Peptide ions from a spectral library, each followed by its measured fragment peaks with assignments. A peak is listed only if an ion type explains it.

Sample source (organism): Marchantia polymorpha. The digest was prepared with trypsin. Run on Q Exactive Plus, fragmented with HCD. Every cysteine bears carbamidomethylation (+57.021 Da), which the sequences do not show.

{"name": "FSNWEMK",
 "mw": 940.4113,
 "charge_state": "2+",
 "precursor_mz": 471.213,
 "data": [[120.08, 100, "imm. F"], [794.35, 26, "y6"], [207.11, 18, "a2"], [707.32, 13, "y5"], [278.15, 12, "y2"], [129.10, 7, "y1-H2O"], [593.27, 7, "y4"], [147.11, 6, "y1"], [159.09, 5, "imm. W"], [235.11, 5, "b2"], [389.18, 5, "y3-H2O"], [430.17, 5, "internal-NWE"], [301.13, 5, "internal-NW"], [407.20, 4, "y3"], [130.09, 4, "y1-NH3"], [517.20, 4, "internal-SNWE"], [316.13, 3, "internal-WE"], [690.29, 3, "y5-NH3"], [388.16, 3, "internal-SNW"], [273.13, 2, "internal-NW-CO"], [777.33, 2, "y6-NH3"], [202.08, 2, "internal-SN"], [776.34, 1, "y6-H2O"], [260.14, 1, "y2-H2O"], [104.05, 1, "imm. M"]]}
Estimated probability: 99%

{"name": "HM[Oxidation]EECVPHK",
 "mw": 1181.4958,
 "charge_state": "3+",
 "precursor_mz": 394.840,
 "data": [[381.22, 100, "y3"], [129.10, 81, "y1-H2O"], [110.07, 76, "imm. H"], [147.11, 62, "y1"], [284.17, 59, "y2"], [133.04, 54, "imm. C(cam)"], [543.19, 39, "b4"], [102.06, 31, "imm. E"], [266.16, 30, "y2-H2O"], [285.10, 28, "b2"], [130.09, 25, "y1-NH3"], [414.14, 23, "b3"], [703.21, 23, "b5"], [363.21, 20, "y3-H2O"], [191.12, 18, "y3^2"], [479.19, 18, "b4-CH4SO"], [221.10, 17, "b2-CH4SO"], [639.22, 16, "b5-CH4SO"], [373.51, 11, "parent-CH4SO^3"], [480.29, 11, "y4"], [263.09, 10, "b4-H2O^2"], [350.14, 9, "b3-CH4SO"]]}
Estimated probability: 99%

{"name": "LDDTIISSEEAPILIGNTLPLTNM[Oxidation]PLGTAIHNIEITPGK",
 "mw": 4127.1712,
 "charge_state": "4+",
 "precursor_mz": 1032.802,
 "data": [[1067.07, 100, "y20^2"], [301.19, 47, "y3"], [558.27, 30, "b5"], [1035.07, 24, "y20-CH4SO^2"], [445.19, 24, "b4"], [402.23, 21, "y4"], [427.18, 18, "b4-H2O"], [540.26, 18, "b5-H2O"], [671.36, 17, "b6"], [1123.61, 16, "y21^2"], [711.72, 15, "y20^3"], [1560.87, 15, "y15"], [1174.53, 14, "b11"], [1259.68, 13, "y24^2"], [1307.69, 10, "y25-NH3^2"], [530.28, 10, "a5"], [827.41, 10, "b8-H2O"], [1384.68, 10, "b13"], [211.14, 9, "internal-PI"], [573.27, 9, "internal-PLTNM[Oxidation]"], [1251.15, 9, "y24-NH3^2"], [962.00, 9, "y18^2"], [183.15, 8, "internal-PI-CO"], [1058.07, 8, "y20-H2O^2"], [653.35, 8, "b6-H2O"], [324.23, 8, "internal-PIL"], [255.11, 7, "internal-GNT-H2O"], [1008.54, 7, "y9"], [1350.73, 7, "y13"], [1497.76, 7, "b14"], [740.38, 6, "b7-H2O"], [780.94, 6, "y15^2"], [1156.53, 6, "b11-H2O"], [273.12, 6, "internal-GNT"], [1103.51, 5, "b10"], [871.48, 5, "y8"], [758.39, 5, "b7"], [344.14, 5, "b3"], [644.36, 5, "y6"], [911.48, 5, "y17^2"], [215.14, 5, "internal-TI"], [515.32, 5, "y5"]]}
Estimated probability: 99%

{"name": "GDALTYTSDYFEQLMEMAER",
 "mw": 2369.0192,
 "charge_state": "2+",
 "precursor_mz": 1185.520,
 "data": [[1749.74, 100, "y14"], [1648.70, 94, "y13"], [244.09, 85, "b3"], [1136.50, 61, "y9"], [506.23, 57, "y4"], [1283.56, 52, "y10"], [1446.61, 49, "y11"], [175.12, 48, "y1"], [879.40, 43, "y7"], [375.20, 41, "y3"], [766.32, 41, "y6"], [458.22, 40, "b5"], [635.28, 37, "y5"], [1007.45, 36, "y8"], [329.18, 31, "a4"], [603.27, 30, "b6-H2O"], [357.17, 29, "b4"], [440.21, 28, "b5-H2O"], [136.07, 24, "imm. Y"], [120.08, 23, "imm. F"], [304.16, 22, "y2"], [286.17, 20, "internal-ALT"], [215.14, 19, "internal-LT"], [265.11, 16, "internal-TY"], [722.32, 16, "b7"], [621.28, 15, "b6"]]}
Estimated probability: 99%

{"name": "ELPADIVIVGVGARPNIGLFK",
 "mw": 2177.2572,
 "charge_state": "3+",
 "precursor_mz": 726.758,
 "data": [[770.47, 100, "y15^2"], [284.12, 90, "internal-PAD"], [215.14, 89, "a2"], [720.93, 72, "y14^2"], [646.05, 70, "y19^3"], [884.53, 66, "y17^2"], [968.57, 57, "y19^2"], [920.04, 40, "y18^2"], [120.08, 40, "imm. F"], [397.21, 39, "internal-LPAD"], [169.10, 35, "internal-PA"], [496.27, 34, "internal-PADIV"], [141.10, 33, "internal-PA-CO"], [827.51, 32, "y16^2 isotope"], [664.39, 31, "y13^2"], [614.86, 30, "y12^2"], [1228.71, 29, "y12"], [171.11, 27, "internal-IG"], [294.18, 25, "y2"], [147.11, 21, "y1"], [827.01, 20, "y16^2"], [129.10, 19, "y1-H2O"], [243.13, 17, "b2"], [609.36, 14, "internal-PADIVI"], [143.12, 14, "internal-IG-CO"], [1072.62, 13, "y10"], [225.12, 12, "b2-H2O"], [1440.84, 11, "y14"], [328.18, 11, "internal-DIV"], [213.16, 11, "internal-IV"], [508.24, 9, "b5-H2O"], [102.05, 9, "a1"], [399.22, 9, "internal-ADIV"], [621.32, 8, "b6-H2O"], [212.10, 8, "internal-PN"], [204.13, 7, "y3^2"]]}
Estimated probability: 99%

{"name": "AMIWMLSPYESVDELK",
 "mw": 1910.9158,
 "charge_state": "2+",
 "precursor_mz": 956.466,
 "data": [[1079.52, 100, "y9"], [1166.55, 97, "y10"], [1279.64, 62, "y11"], [203.08, 52, "b2"], [316.17, 50, "b3"], [502.25, 45, "b4"], [159.09, 42, "imm. W"], [1410.68, 38, "y12"], [318.13, 26, "internal-WM"], [431.21, 26, "internal-MIW"], [633.29, 25, "b5"], [300.17, 20, "internal-IW"], [175.09, 16, "a2"], [690.37, 15, "y6"], [201.12, 14, "internal-LS"], [290.13, 12, "internal-WM-CO"], [540.26, 12, "y9^2"], [474.25, 12, "a4"], [504.26, 11, "y4"], [390.16, 11, "internal-PYE"], [147.11, 10, "y1"], [272.17, 10, "internal-IW-CO"], [605.29, 9, "a5"], [746.37, 9, "b6"], [691.29, 9, "internal-PYESVD"], [1148.53, 8, "y10-H2O"], [173.13, 8, "internal-LS-CO"], [129.10, 8, "y1-H2O"], [603.33, 8, "y5"], [136.08, 7, "imm. Y"], [1222.56, 7, "b10"], [260.20, 7, "y2"], [982.47, 7, "y8"], [457.23, 7, "internal-VDEL"], [819.41, 7, "y7"]]}
Estimated probability: 99%